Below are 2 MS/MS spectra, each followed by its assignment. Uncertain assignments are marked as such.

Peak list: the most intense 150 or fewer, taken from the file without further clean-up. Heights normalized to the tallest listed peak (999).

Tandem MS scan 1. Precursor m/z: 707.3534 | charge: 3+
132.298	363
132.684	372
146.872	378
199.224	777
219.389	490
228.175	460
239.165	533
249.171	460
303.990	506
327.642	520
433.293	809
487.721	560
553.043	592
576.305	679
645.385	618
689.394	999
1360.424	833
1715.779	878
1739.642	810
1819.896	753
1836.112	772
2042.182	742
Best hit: unknown

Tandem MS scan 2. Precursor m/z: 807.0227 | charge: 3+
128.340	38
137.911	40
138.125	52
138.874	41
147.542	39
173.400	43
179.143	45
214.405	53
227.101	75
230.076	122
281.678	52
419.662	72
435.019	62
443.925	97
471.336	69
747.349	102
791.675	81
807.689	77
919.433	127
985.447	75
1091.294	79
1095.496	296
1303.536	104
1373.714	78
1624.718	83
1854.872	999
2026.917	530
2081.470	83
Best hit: DNYGDPEVIIAENGYGEDLGEK with a sodium ion in place of a proton (+21.982 Da); the site is not settled
How sure: 40%
Other contenders: other (prob. 60%)
Assigned peaks:
m/z 227.101: PE internal
m/z 230.076: b2
m/z 747.349: y7
m/z 985.447: y18++
m/z 1095.496: y20++
m/z 1303.536: y12
m/z 1854.872: y17
m/z 2026.917: y19

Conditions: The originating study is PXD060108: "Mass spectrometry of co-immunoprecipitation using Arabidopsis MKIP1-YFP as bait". The sample under study is from Arabidopsis thaliana. Co-immunoprecipitation with anti-YFP beads coupled to shotgun proteomics was used to identify proteins bound to the plastid protein MKIP1 in Arabidopsis lines expressing MKIP1-YFP, with untransformed wild-type (Col-0) plants as controls. Three independent experiments with multiple replicate plants were analysed separately. Experimental condition: strain: Col-0; extract: anti-YFP co-immunoprecipitate. Enzymatic digestion was performed using trypsin. Data acquired on Q Exactive. Fragments with a clear isotope pattern were recalculated as singly charged ions.